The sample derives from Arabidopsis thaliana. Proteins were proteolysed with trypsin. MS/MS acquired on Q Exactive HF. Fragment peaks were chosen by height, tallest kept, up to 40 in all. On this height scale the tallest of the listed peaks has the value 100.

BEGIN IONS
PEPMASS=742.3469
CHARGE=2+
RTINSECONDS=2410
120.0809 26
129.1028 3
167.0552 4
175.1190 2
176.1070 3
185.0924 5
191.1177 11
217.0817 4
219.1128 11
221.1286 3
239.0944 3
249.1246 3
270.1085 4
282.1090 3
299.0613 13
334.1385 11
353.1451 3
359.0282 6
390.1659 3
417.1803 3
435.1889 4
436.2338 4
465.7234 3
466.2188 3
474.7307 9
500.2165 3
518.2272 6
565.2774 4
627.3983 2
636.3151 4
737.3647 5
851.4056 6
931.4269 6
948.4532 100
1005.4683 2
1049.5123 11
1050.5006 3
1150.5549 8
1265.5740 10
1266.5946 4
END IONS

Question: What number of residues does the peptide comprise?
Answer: A total of 13 residues.

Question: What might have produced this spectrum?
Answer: FADTTPNTAENFR (confidence 99%)

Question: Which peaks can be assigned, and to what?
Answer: 175.1190 y1, 436.2338 y3, 565.2774 y4, 636.3151 y5, 737.3647 y6, 851.4056 y7, 948.4532 y8, 474.7307 y8++, 1049.5123 y9, 1150.5549 y10, 1265.5740 y11, 219.1128 b2, 334.1385 b3, 435.1889 b4, 931.4269 y8-NH3, 465.7234 y8-H2O++, 466.2188 y8-NH3++, 417.1803 b4-H2O, 518.2272 b5-H2O, 191.1177 a2, 217.0817 internal-DT, 120.0809 F immonium

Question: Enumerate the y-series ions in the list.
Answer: y1, y3, y4, y5, y6, y7, y8, y9, y10 and y11.

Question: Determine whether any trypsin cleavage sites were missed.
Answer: Missed sites: 0.